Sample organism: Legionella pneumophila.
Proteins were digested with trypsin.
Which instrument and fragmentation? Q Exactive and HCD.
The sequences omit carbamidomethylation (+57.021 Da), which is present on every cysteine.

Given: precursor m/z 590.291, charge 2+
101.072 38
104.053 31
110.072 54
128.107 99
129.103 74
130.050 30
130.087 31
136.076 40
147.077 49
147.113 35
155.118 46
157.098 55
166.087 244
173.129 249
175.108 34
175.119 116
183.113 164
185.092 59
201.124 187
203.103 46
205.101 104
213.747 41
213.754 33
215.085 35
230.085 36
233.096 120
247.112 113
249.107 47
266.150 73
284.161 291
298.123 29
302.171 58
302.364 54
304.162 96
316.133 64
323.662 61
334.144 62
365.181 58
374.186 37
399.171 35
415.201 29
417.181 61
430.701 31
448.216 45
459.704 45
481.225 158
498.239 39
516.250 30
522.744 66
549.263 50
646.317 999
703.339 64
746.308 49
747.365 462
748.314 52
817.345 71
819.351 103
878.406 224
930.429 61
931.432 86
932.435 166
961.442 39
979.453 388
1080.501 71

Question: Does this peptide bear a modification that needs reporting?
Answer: No.

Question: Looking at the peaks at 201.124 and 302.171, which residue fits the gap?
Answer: The interval measures 101.047 and matches threonine (T), residue mass 101.048.

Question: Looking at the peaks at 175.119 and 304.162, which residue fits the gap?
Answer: Peak-to-peak difference 129.043; matches glutamate (E), residue mass 129.043.

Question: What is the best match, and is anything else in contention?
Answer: VTTMTPTGSER (very strong)

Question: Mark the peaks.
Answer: 104.053 (imm. M) | 173.129 (a2+) | 175.108 (TT-CO internal) | 175.119 (y1+) | 183.113 (b2-H2O+) | 185.092 (TT-H2O internal) | 201.124 (b2+) | 203.103 (TT internal) | 205.101 (TM-CO internal) | 215.085 (TM-H2O internal) | 233.096 (TM internal) | 284.161 (b3-H2O+) | 302.171 (b3+) | 304.162 (y2+) | 316.133 (TTM-H2O internal) | 323.662 (y6++) | 334.144 (TTM internal) | 365.181 (y7-H2O++) | 374.186 (y7++) | 415.201 (b4-H2O+) | 430.701 (y8-H2O++) | 448.216 (y4+) | 481.225 (y9-H2O++) | 516.250 (b5-H2O+) | 549.263 (y5+) | 646.317 (y6+) | 747.365 (y7+) | 878.406 (y8+) | 961.442 (y9-H2O+) | 979.453 (y9+) | 1080.501 (y10+)